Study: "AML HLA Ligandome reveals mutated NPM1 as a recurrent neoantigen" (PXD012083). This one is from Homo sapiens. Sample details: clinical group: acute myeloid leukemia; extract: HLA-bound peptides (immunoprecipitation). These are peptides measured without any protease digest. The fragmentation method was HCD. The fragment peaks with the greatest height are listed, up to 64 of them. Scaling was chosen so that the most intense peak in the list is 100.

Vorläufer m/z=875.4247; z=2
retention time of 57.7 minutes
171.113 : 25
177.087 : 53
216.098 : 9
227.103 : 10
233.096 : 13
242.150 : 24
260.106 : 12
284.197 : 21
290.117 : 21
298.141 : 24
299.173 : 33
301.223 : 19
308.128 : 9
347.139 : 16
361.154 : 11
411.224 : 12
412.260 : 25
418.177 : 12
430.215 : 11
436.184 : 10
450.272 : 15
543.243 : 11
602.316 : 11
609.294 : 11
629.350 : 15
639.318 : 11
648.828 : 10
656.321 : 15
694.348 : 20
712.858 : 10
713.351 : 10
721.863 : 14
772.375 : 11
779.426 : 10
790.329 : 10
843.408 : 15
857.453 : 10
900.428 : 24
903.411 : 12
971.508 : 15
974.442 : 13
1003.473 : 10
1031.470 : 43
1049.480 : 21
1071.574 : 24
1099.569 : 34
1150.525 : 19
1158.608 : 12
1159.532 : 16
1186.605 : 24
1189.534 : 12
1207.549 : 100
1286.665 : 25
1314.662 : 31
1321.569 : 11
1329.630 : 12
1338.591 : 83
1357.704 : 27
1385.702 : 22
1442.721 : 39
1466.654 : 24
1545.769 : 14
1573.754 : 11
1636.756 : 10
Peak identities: 171.113 = b2 | 177.087 = y2 | 216.098 = internal TN | 233.096 = internal MT | 242.150 = internal LQ | 260.106 = internal QM | 284.197 = b3 | 290.117 = y3-18 | 299.173 = internal GLQ | 308.128 = y3 | 347.139 = y4-18 | 361.154 = internal AGMT | 412.260 = b4 | 418.177 = y5-18 | 430.215 = internal GLQM | 436.184 = y5 | 648.828 = b13-18(2+) | 712.858 = b15-18(2+) | 713.351 = b15-17(2+) | 721.863 = b15(2+) | 971.508 = b9 | 1031.470 = y11-18 | 1049.480 = y11 | 1071.574 = a11 | 1099.569 = b11 | 1150.525 = y12 | 1158.608 = a12 | 1186.605 = b12 | 1189.534 = y13-18 | 1207.549 = y13 | 1286.665 = a13 | 1314.662 = b13 | 1321.569 = y14-17 | 1338.591 = y14 | 1357.704 = a14 | 1385.702 = b14 | 1442.721 = b15 | 1466.654 = y15 | 1545.769 = a16 | 1573.754 = b16 | 1636.756 = y17
Putative IDs:
1. IGLQMGTNRGASQAGMTG: firm
PTMs: none; Formula: C69H120N24O25S2; Protein's organism: Homo sapiens; Measured neutral mass: 1748.835 Da